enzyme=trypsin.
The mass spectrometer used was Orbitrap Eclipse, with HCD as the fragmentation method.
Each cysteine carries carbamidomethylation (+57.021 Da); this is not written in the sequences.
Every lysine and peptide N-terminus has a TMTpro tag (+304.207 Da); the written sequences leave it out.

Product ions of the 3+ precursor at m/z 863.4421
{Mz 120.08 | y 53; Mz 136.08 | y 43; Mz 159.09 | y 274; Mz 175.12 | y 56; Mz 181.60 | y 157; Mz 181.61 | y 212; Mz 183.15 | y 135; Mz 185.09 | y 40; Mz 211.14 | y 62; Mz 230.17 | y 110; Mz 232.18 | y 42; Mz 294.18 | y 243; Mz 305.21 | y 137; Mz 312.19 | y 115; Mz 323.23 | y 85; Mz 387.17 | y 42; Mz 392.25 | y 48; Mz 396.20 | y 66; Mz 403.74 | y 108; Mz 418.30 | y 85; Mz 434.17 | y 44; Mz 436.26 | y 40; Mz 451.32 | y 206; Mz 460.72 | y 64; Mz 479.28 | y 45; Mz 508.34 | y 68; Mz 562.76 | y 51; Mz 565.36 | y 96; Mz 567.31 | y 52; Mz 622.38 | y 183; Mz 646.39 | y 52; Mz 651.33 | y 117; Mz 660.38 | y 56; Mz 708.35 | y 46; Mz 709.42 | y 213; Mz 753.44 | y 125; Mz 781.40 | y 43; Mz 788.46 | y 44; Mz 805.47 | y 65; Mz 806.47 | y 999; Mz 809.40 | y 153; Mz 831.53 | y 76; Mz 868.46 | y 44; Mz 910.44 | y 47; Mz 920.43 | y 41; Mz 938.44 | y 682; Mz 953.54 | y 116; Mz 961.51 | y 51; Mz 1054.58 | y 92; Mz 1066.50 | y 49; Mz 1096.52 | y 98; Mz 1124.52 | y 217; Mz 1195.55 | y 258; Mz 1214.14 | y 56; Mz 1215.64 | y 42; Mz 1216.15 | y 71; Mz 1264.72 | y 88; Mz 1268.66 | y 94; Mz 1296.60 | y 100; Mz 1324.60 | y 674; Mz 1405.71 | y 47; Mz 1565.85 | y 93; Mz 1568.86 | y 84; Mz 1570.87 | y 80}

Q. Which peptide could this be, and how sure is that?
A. SSGDGTEWAEPITFPSGGGK [99%]

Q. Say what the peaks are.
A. 806.47 y6, 938.44 b7, 1324.60 b10, 159.09 imm W, 1195.55 b9, 294.18 internal PIT-H2O, 1124.52 b8, 709.42 y5, 451.32 y1, 622.38 y4, 809.40 b6, 305.21 cleaved tag, 183.15 internal PI-CO, 651.33 b4, 953.54 y7, 312.19 internal PIT, 403.74 y6++, 1296.60 a10, 1096.52 a8, 565.36 y3, 1054.58 y8, 1264.72 y10, 508.34 y2, 211.14 internal PI, 120.08 imm F, 392.25 b1, 910.44 a7, 708.35 b5, 479.28 b2, 788.46 y6-H2O, 781.40 a6, 387.17 internal EWA, 920.43 b7-H2O, 185.09 internal PS

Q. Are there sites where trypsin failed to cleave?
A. No missed sites.

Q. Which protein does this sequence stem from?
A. Striatin-3 (Strn3, B2RQS1), residues 321 to 340.